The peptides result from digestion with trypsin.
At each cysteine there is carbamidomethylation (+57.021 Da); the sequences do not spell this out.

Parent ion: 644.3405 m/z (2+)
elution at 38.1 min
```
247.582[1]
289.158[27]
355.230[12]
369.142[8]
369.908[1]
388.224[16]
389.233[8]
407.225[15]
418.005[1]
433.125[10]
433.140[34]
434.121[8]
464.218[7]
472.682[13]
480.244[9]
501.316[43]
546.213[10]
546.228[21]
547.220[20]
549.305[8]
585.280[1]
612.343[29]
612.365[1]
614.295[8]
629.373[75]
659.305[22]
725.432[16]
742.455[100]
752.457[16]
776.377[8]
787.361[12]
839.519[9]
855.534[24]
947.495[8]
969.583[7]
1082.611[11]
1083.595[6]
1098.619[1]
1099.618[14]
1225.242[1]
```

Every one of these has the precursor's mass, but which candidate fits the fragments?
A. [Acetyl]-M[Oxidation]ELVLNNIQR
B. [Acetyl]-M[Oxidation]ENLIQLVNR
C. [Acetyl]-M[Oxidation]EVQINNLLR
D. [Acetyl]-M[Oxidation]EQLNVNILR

Which one? B, [Acetyl]-M[Oxidation]ENLIQLVNR. Matched b and y ion counts: 2 for A, 12 for B, 6 for C and 2 for D.

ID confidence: confident, 99%
Fragment annotation: y_2 at 289.158 | internal-LIQ at 355.230 | b_3-CH4SO at 369.142 | y_3 at 388.224 | b_3 at 433.140 | y_4 at 501.316 | b_4 at 546.228 | y_5-NH3 at 612.343 | y_5 at 629.373 | b_5 at 659.305 | y_6-NH3 at 725.432 | y_6 at 742.455 | b_6 at 787.361 | y_7 at 855.534 | y_8 at 969.583 | y_9 at 1098.619